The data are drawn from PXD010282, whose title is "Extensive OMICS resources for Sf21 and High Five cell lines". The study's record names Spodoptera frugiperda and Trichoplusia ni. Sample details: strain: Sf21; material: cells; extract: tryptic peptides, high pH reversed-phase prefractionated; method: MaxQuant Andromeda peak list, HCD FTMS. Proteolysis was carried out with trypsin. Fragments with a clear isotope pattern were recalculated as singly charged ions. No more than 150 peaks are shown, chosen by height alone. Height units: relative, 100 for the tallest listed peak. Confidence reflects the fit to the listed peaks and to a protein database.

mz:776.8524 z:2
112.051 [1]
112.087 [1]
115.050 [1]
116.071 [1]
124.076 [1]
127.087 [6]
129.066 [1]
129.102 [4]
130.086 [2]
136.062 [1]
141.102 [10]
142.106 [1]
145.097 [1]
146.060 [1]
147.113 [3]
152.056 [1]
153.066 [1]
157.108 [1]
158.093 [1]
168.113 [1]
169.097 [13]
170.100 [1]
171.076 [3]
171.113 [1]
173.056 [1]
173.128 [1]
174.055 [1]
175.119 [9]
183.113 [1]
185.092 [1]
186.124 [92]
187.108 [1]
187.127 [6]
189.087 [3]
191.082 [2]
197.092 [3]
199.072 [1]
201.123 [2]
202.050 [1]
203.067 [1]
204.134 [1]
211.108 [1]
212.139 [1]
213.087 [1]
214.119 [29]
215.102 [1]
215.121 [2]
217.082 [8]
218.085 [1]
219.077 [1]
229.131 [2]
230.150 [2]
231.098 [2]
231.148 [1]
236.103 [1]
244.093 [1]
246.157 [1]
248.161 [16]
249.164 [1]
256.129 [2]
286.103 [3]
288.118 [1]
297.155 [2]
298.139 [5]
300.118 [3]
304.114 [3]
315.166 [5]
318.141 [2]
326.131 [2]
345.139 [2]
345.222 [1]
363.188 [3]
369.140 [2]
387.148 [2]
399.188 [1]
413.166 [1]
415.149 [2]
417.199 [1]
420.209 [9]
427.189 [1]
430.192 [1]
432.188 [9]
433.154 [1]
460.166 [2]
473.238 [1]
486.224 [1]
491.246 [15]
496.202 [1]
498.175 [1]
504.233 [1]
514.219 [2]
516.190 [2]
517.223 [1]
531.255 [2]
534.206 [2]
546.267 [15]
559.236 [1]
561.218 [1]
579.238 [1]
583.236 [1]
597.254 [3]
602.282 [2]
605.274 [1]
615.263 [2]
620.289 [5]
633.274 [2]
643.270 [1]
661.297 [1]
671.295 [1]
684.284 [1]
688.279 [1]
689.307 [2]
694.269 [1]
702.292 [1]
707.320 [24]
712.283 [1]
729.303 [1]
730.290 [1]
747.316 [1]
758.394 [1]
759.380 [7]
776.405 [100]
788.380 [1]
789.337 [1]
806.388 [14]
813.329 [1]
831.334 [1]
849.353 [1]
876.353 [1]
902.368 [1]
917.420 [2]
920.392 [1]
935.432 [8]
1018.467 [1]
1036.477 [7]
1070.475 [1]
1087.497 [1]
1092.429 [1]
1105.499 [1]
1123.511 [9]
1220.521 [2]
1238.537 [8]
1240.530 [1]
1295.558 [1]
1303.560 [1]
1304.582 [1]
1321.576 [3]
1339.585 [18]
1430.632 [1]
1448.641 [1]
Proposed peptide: NVTDSTEVSEAGDTK
Posterior probability: 99%
PTMs: none | Molecular formula: C61H101N17O30 | Calculated mass: 1551.6900 Da | Intensity explained: 61% | Cleavages seen: 13 of 14 | Order taken from the database: N1-V2
Assignments:
y1	147.113
y2	248.161
y3	363.188
y4	420.209
y5	491.246
y6	620.289
y7	707.320
y8	806.388
y9	935.432
y10	1036.477
y11	1123.511
y12	1238.537
y13	1339.585
b2	214.119
b3	315.166
b4	430.192
b5	517.223
b7	747.316
y1-H2O	129.102
y1-NH3	130.086
y2-H2O	230.150
y5-H2O	473.238
y6-H2O	602.282
y7-H2O	689.307
y8-H2O	788.380
y9-H2O	917.420
y10-H2O	1018.467
y11-H2O	1105.499
y12-H2O	1220.521
y13-H2O	1321.576
y13-H2O^2	661.297
b2-NH3	197.092
b3-H2O	297.155
b3-NH3	298.139
b4-NH3	413.166
b7-H2O	729.303
b7-NH3	730.290
a2	186.124
int. AG	129.066
int. VS-H2O	169.097
int. ST-H2O	171.076
int. GD	173.056
int. VT-CO	173.128
int. VT-H2O	183.113
int. VS	187.108
int. ST	189.087
int. TD-H2O	199.072
int. VT	201.123
int. DS	203.067
int. TE-H2O	213.087
int. TD	217.082
int. TE	231.098
int. AGD	244.093
int. TDS-H2O	286.103
int. SEA	288.118
int. TDS	304.114
int. SEAG	345.139
int. STEV	417.199
int. DSTE	433.154
int. VS-H2O iso1	170.100
a2 iso1	187.127
b2 iso1	215.121
int. TD iso1	218.085
y2 iso1	249.164